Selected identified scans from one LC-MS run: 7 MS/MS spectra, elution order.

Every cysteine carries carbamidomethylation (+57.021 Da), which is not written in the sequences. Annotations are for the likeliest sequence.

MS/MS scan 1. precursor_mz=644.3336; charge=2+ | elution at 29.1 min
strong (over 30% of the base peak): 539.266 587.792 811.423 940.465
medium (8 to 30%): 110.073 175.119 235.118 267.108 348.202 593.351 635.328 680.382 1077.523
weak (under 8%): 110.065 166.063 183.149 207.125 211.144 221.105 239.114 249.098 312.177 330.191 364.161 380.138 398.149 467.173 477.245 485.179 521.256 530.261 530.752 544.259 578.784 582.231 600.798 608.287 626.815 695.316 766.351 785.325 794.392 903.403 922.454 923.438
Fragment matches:
175.119	y1 +R
312.177	y2 +H
593.351	y5 +PAL
680.382	y6 +S
811.423	y7 +M
940.465	y8 +E
1077.523	y9 +H
539.266	y9 2+
587.792	y10 2+ +P
211.144	b2 +LP
348.202	b3 +H
477.245	b4 +E
608.287	b5 +M
695.316	b6 +S
794.392	y7-NH3
922.454	y8-H2O
923.438	y8-NH3
530.261	y9-H2O 2+
530.752	y9-NH3 2+
578.784	y10-H2O 2+
330.191	b3-H2O
183.149	a2
635.328	parent-H2O 2+
207.125	int PH-CO
235.118	int PH
239.114	int HE-CO
249.098	int HE-H2O
267.108	int HE
364.161	int PHE
380.138	int HEM-H2O
398.149	int HEM
485.179	int HEMS
582.231	int PHEMS
110.073	imm. H
Candidate: LPHEMSPALHR
Chance of being right: 0.99

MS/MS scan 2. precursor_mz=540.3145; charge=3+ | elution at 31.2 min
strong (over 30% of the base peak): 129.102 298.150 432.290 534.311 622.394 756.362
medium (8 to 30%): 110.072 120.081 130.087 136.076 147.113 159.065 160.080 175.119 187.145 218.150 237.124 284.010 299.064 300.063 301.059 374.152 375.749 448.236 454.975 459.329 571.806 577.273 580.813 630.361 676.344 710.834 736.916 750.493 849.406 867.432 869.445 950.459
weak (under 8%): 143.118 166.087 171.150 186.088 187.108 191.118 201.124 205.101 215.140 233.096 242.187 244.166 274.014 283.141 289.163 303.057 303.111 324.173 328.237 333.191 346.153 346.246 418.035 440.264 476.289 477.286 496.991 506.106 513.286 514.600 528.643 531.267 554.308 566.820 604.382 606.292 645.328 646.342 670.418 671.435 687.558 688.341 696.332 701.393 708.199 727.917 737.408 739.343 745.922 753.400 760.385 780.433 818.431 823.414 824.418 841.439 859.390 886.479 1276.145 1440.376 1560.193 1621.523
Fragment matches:
147.113	y1 +K
218.150	y2 +A
346.246	y3 +K
459.329	y4 +I
622.394	y5 +Y
750.493	y6 +K
375.749	y6 2+
432.290	y7 2+ +L
440.264	b4
554.308	b5 +N
756.362	b7 +SD
869.445	b8 +L
580.813	b10 2+ +KY
701.393	b12 2+ +IK
736.916	b13 2+ +A
129.102	y1-H2O
130.087	y1-NH3
201.124	y2-NH3
328.237	y3-H2O
739.343	b7-NH3
571.806	b10-H2O 2+
727.917	b13-H2O 2+
534.311	parent-H2O 3+
476.289	int YIKA
136.076	imm. Y
Candidate: RPSVNSDLKYIKAK
Chance of being right: 0.99

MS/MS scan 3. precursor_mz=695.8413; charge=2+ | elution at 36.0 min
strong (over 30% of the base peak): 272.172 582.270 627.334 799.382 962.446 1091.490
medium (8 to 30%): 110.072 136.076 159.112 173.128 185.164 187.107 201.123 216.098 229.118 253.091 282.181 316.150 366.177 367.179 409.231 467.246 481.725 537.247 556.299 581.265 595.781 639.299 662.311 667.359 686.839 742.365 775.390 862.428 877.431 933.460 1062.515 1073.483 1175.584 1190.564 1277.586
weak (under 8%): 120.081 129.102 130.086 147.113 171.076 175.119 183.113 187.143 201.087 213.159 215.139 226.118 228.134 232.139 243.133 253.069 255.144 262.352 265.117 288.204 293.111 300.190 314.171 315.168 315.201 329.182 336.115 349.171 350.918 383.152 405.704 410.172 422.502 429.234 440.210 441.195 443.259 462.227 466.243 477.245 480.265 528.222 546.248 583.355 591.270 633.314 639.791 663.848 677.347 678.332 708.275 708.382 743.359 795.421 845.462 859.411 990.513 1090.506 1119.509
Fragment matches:
175.119	y1 +R
272.172	y2 +P
409.231	y3 +H
556.299	y4 +F
627.334	y5 +A
742.365	y6 +D
799.382	y7 +G
962.446	y8 +Y
481.725	y8 2+
1091.490	y9 +Q(+0.98)
546.248	y9 2+
1190.564	y10 +V
595.781	y10 2+
1277.586	y11 +S
639.299	y11 2+
201.123	b2 +IS
300.190	b3 +V
429.234	b4 +Q(+0.98)
1119.509	b10
255.144	y2-NH3
1073.483	y9-H2O
537.247	y9-H2O 2+
183.113	b2-H2O
282.181	b3-H2O
173.128	a2
686.839	parent-H2O 2+
159.112	int SV-CO
187.107	int SV
229.118	int VQ(+0.98)
265.117	int Q(+0.98)Y-CO
293.111	int Q(+0.98)Y
316.150	int SVQ(+0.98)
110.072	imm. H
120.081	imm. F
136.076	imm. Y
Candidate: ISVQ(+0.98)YGDAFHPR
Chance of being right: 0.99

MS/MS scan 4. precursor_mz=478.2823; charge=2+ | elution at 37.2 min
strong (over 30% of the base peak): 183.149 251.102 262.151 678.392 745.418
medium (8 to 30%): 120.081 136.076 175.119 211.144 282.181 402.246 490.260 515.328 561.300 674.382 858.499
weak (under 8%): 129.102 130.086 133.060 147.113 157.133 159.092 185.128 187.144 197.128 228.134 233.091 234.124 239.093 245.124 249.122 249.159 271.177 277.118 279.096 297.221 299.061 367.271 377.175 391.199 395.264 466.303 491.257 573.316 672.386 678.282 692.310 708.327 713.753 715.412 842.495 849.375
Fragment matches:
175.119	y1 +R
262.151	y2 +S
377.175	y3 +D
490.260	y4 +L
561.300	y5 +A
674.382	y6 +L
745.418	y7 +A
858.499	y8 +I
211.144	b2 +PI
282.181	b3 +A
395.264	b4 +L
466.303	b5 +A
245.124	y2-NH3
183.149	a2
367.271	a4
157.133	int IA-CO
185.128	int IA
Candidate: PIALALDSR
Chance of being right: 0.99

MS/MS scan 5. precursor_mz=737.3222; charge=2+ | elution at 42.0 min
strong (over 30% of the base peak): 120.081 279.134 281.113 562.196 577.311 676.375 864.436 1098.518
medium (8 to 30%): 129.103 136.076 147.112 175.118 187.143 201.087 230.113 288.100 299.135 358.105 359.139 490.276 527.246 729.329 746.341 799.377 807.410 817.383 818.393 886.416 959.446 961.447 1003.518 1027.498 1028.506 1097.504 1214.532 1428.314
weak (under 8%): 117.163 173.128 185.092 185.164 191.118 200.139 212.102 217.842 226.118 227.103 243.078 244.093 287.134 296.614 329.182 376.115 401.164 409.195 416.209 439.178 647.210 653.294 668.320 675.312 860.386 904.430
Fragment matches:
175.118	y1 +R
490.276	y4 +PFA
577.311	y5 +S
676.375	y6 +V
807.410	y7 +M
864.436	y8 +G
1027.498	y9 +Y
376.115	b3 +EMD
243.078	b2-H2O
358.105	b3-H2O
120.081	imm. F
136.076	imm. Y
Candidate: EMDAYGMVSPFAR
Chance of being right: 0.90

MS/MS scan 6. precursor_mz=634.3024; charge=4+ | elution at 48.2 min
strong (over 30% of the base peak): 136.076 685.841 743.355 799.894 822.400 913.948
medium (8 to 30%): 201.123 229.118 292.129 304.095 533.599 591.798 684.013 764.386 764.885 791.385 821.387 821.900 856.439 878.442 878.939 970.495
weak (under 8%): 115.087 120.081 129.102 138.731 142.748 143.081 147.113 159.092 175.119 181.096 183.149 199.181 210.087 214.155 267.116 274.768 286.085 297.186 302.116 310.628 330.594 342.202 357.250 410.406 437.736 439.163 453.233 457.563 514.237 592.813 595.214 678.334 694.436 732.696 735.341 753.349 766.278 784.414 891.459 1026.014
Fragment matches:
175.119	y1 +R
437.736	y7 2+
591.798	y10 2+ +GNH
685.841	y12 2+ +TS
457.563	y12 3+
743.355	y13 2+ +D
799.894	y14 2+ +L
533.599	y14 3+
856.439	y15 2+ +I
913.948	y16 2+ +D
970.495	y17 2+ +L
304.095	b3 +GDM
595.214	b5 +YQ
791.385	y14-NH3 2+
1026.014	y18-NH3 2+
286.085	b3-H2O
201.123	int LD-CO
229.118	int LD
292.129	int YQ
342.202	int LDI
120.081	imm. F
136.076	imm. Y
Candidate: GDMYQLDILDTSGNHPFPAMRR
Chance of being right: 0.90

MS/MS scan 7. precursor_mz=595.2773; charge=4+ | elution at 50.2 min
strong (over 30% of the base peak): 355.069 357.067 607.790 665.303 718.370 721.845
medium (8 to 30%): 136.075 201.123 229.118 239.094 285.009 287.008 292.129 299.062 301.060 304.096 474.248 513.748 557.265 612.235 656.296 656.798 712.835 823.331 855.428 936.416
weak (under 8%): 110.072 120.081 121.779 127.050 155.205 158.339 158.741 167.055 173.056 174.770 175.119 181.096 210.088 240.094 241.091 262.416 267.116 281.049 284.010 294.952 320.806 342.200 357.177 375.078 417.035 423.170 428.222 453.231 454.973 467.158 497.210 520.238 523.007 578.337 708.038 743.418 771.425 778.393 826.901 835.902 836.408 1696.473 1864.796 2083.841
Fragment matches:
175.119	y1 +R
474.248	y4 +PAM
718.370	y6 +PF
855.428	y7 +H
428.222	y7 2+
513.748	y9 2+ +GN
557.265	y10 2+ +S
607.790	y11 2+ +T
665.303	y12 2+ +D
721.845	y13 2+ +L
778.393	y14 2+ +I
835.902	y15 2+ +D
173.056	b2 +GD
304.096	b3 +M
467.158	b4 +Y
823.331	b7 +QLD
936.416	b8 +I
229.118	y4-NH3 2+
656.296	y12-H2O 2+
712.835	y13-H2O 2+
826.901	y15-H2O 2+
292.129	int YQ
342.200	int LDI
357.177	int QLD
423.170	int MYQ
520.238	int YQLD
110.072	imm. H
120.081	imm. F
136.075	imm. Y
656.798	y12-H2O 2+ 13C
836.408	y15 2+ 13C
Candidate: GDMYQLDILDTSGNHPFPAMR
Chance of being right: 0.99

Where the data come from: Species: Homo sapiens. The protease here was trypsin. The peptide ions were fragmented by HCD.